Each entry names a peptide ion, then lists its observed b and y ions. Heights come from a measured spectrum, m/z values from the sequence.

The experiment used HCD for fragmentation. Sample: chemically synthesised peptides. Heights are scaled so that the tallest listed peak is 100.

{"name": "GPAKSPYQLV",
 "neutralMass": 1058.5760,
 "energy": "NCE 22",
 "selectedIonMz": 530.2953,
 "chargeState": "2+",
 "peak_mz": [118.09, 155.08, 226.12, 231.17, 351.18, 354.21, 359.23, 415.21, 441.25, 471.76, 501.78, 522.29, 619.34, 701.36, 706.38, 829.42, 834.47, 905.51, 942.50],
 "relInt": [7, 7, 6, 57, 1, 17, 5, 83, 9, 100, 4, 7, 4, 13, 7, 74, 4, 7, 10],
 "ion": ["y1", "b2", "b3", "y2", "b7(2+)", "b4", "y3", "b8(2+)", "b5", "b9(2+)", "y9(2+)", "y4", "y5", "b7", "y6", "b8", "y7", "y8", "b9"]}

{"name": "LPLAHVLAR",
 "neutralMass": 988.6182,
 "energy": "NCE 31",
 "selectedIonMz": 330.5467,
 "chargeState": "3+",
 "peak_mz": [175.12, 211.14, 246.16, 298.19, 333.71, 359.24, 390.25, 438.77, 458.31, 595.37, 666.40, 779.49],
 "relInt": [100, 33, 19, 91, 38, 77, 35, 24, 85, 71, 96, 37],
 "ion": ["y1", "b2", "y2", "y5(2+)", "y6(2+)", "y3", "y7(2+)", "y8(2+)", "y4", "y5", "y6", "y7"]}

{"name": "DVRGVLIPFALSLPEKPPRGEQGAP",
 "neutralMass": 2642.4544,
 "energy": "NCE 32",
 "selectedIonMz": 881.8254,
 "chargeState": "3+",
 "peak_mz": [116.07, 187.11, 215.10, 371.20, 377.23, 425.76, 454.73, 499.30, 518.78, 527.29, 534.81, 583.30, 591.36, 631.83, 634.87, 640.38, 688.37, 714.35, 731.89, 753.46, 811.41, 823.95, 908.46, 946.01, 997.58, 1036.55, 1068.62, 1165.60, 1181.70, 1262.65, 1268.74, 1375.73, 1381.82, 1462.76],
 "relInt": [24, 7, 2, 3, 5, 37, 3, 18, 11, 3, 45, 1, 8, 39, 9, 13, 6, 2, 3, 100, 8, 3, 73, 5, 14, 9, 22, 8, 4, 71, 10, 3, 12, 4],
 "ion": ["y1", "y2", "b2", "b3", "b7(2+)", "b8(2+)", "y9(2+)", "b9(2+)", "y10(2+)", "b5", "b10(2+)", "y11(2+)", "b11(2+)", "y12(2+)", "b12(2+)", "b6", "y13(2+)", "y7", "y14(2+)", "b7", "y8", "y16(2+)", "y9", "y18(2+)", "b9", "y10", "b10", "y11", "b11", "y12", "b12", "y13", "b13", "y14"]}